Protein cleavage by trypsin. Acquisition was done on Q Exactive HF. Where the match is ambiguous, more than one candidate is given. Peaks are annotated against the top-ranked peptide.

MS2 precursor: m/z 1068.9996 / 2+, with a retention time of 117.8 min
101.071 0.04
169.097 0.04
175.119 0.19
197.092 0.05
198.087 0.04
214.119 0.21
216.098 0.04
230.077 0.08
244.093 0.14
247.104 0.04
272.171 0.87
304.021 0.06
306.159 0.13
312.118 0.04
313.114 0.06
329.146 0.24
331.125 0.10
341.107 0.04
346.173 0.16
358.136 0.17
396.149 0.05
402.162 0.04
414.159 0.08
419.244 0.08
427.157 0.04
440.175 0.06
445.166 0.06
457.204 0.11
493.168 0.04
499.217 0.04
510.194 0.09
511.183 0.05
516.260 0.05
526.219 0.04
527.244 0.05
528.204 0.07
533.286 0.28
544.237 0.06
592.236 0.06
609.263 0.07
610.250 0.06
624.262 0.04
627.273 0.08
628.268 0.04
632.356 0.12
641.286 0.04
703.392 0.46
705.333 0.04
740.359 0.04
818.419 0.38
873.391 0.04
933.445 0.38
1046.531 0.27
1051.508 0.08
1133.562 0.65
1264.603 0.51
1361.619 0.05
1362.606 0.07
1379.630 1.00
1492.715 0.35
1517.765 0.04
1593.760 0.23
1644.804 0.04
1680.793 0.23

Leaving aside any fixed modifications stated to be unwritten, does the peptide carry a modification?
Negative.

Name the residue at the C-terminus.
Arginine, R.

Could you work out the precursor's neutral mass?
Evaluating 2 × (m/z − 1.00728) gives 2135.985 Da.

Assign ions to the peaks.
y(1) +R (175.119); y(2) +M (306.159); y(3) +L (419.244); y(4) +N (533.286); y(5) +V (632.356); y(6) +A (703.392); y(7) +D (818.419); y(8) +D (933.445); y(9) +I (1046.531); y(10) +S (1133.562); y(11) +M (1264.603); y(12) +D (1379.630); y(13) +I (1492.715); y(14) +T (1593.760); y(15) +S (1680.793); b(2) +VN (214.119); b(3) +D (329.146); b(4) +Q (457.204); b(5) +S (544.237); b(8) +TID (873.391); y(4)-NH3 (516.260); y(12)-H2O (1361.619); y(12)-NH3 (1362.606); b(2)-NH3 (197.092); b(3)-NH3 (312.118); b(4)-NH3 (440.175); b(6)-H2O (627.273); b(7)-H2O (740.359); int(QS-H2O) (198.087); int(QS) (216.098); int(ND) (230.077); int(DQ) (244.093); int(DQS-H2O) (313.114); int(DQS) (331.125); int(NDQ) (358.136); int(NDQS) (445.166); imm Q (101.071)

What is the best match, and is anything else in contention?
VNDQSTIDMSIDDAVNLMR (confident)

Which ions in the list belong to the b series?
b2, b3, b4, b5 and b8.

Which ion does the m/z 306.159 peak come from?
m/z 306.159: y(2), the last 2 residues (MR), charge 1+.